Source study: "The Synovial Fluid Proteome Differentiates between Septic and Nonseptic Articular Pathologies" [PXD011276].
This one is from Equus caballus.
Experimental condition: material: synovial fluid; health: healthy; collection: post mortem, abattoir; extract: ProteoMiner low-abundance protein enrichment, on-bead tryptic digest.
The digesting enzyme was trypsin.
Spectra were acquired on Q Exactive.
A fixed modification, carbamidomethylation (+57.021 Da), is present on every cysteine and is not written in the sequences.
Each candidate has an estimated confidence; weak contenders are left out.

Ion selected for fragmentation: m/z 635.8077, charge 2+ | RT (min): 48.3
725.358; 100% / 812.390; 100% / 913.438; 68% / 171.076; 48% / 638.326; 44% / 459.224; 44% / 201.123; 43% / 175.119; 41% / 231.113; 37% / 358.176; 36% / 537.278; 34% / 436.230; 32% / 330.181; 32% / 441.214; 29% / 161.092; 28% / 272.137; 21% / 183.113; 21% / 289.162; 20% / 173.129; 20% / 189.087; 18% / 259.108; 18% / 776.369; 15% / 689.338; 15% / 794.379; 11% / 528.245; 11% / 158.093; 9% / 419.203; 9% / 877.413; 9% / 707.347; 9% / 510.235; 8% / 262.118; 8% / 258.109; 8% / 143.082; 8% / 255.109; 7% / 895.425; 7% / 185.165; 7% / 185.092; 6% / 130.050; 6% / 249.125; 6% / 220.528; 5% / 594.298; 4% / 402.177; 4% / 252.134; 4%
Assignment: [Gln->pyro-Glu]-QFVTSSTTFNR - very strong, 99%
Molecular formula: C56H83N15O19
Share of listed intensity explained: 90%
Backbone bonds with an ion: 9 of 10
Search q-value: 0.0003
Neutral mass: 1269.601 Da
Residues the ladder does not order: Q1-F2
Marked peaks:
725.358; 100% [y6] / 812.390; 100% [y7] / 913.438; 68% [y8] / 171.076; 48% [internal-TS-H2O] / 638.326; 44% [y5] / 459.224; 44% [b4] / 201.123; 43% [internal-VT] / 175.119; 41% [y1] / 231.113; 37% [a2] / 358.176; 36% [b3] / 537.278; 34% [y4] / 436.230; 32% [y3] / 330.181; 32% [a3] / 441.214; 29% [b4-H2O] / 161.092; 28% [internal-TS-CO] / 272.137; 21% [y2-NH3] / 183.113; 21% [internal-VT-H2O] / 289.162; 20% [y2] / 173.129; 20% [internal-VT-CO] / 189.087; 18% [internal-TS] / 259.108; 18% [b2] / 776.369; 15% [?] / 689.338; 15% [?] / 794.379; 11% [y7-H2O] / 528.245; 11% [b5-H2O] / 158.093; 9% [y1-NH3] / 419.203; 9% [y3-NH3] / 877.413; 9% [?] / 707.347; 9% [y6-H2O] / 510.235; 8% [?] / 262.118; 8% [internal-FN] / 258.109; 8% [?] / 143.082; 8% [?] / 255.109; 7% [?] / 895.425; 7% [y8-H2O] / 185.165; 7% [?] / 185.092; 6% [?] / 130.050; 6% [?] / 249.125; 6% [internal-TF] / 220.528; 5% [?] / 594.298; 4% [?] / 402.177; 4% [?] / 252.134; 4% [?]